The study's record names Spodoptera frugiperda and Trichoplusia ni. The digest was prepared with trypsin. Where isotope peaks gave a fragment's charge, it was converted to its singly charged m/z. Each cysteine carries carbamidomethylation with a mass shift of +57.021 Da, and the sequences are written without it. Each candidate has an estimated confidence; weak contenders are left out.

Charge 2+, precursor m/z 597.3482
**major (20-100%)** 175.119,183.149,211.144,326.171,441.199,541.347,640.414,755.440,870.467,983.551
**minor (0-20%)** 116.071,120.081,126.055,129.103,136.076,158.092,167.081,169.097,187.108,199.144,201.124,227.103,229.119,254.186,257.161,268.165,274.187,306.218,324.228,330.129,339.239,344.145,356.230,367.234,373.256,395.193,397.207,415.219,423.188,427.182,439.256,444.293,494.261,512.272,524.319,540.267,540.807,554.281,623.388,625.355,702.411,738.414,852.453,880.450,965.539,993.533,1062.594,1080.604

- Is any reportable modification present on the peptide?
  No.

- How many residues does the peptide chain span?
  Number of residues: 11.

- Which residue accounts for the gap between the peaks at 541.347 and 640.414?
  Subtraction gives 99.067, which matches the residue mass of valine (V) (99.068).

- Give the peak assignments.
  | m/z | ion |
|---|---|
| 175.119 | y1 +R |
| 274.187 | y2 +V |
| 373.256 | y3 +V |
| 444.293 | y4 +A |
| 541.347 | y5 +P |
| 640.414 | y6 +V |
| 755.440 | y7 +D |
| 870.467 | y8 +D |
| 983.551 | y9 +L |
| 1080.604 | y10 +P |
| 540.807 | y10(2+) |
| 211.144 | b2 +LP |
| 324.228 | b3 +L |
| 439.256 | b4 +D |
| 554.281 | b5 +D |
| 158.092 | y1-NH3 |
| 257.161 | y2-NH3 |
| 356.230 | y3-NH3 |
| 524.319 | y5-NH3 |
| 623.388 | y6-NH3 |
| 738.414 | y7-NH3 |
| 852.453 | y8-H2O |
| 965.539 | y9-H2O |
| 1062.594 | y10-H2O |
| 306.218 | b3-H2O |
| 183.149 | a2 |
| 169.097 | int. PA |
| 199.144 | int. VV |
| 201.124 | int. LD-CO |
| 229.119 | int. LD |
| 268.165 | int. VPA |
| 326.171 | int. PLD |
| 330.129 | int. DDV |
| 344.145 | int. LDD |
| 367.234 | int. VPAV |
| 427.182 | int. DDVP |
| 441.199 | int. PLDD |
| 540.267 | int. PLDDV |

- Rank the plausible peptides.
  - LPLDDVPAVVR - firm

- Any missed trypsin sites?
  There are none.